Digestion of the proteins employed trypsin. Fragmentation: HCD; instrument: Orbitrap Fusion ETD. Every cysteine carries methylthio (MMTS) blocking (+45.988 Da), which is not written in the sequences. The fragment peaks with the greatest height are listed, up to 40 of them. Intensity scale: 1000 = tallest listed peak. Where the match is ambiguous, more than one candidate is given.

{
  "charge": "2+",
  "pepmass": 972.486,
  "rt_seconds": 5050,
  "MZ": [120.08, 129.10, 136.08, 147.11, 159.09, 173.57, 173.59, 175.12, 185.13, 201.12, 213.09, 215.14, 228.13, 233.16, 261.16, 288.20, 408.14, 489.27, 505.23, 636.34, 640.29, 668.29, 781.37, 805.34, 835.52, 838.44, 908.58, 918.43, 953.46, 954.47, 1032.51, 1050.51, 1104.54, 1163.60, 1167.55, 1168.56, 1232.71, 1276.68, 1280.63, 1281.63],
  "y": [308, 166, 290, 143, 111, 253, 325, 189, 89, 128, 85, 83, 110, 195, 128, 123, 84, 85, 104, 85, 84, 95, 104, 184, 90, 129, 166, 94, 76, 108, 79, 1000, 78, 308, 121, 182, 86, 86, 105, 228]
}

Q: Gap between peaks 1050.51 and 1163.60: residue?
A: Measured gap 113.09 versus residue mass 113.08: a match to leucine or isoleucine (L/I).

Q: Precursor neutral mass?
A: Using (m/z − 1.00728) × 2, the mass is 1942.957 Da.

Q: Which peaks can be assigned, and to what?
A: 147.11 y1; 489.27 y5; 636.34 y6; 838.44 y8; 953.46 y9; 1050.51 y10; 1163.60 y11; 1276.68 y12; 261.16 b2; 505.23 b4; 668.29 b5; 781.37 b6; 129.10 y1-H2O; 1032.51 y10-H2O; 233.16 a2; 640.29 a5; 213.09 internal PD; 408.14 internal EDY; 120.08 imm F; 136.08 imm Y

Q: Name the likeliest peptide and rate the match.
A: FIEDYLLPDTTFGADVK (confidence 99%)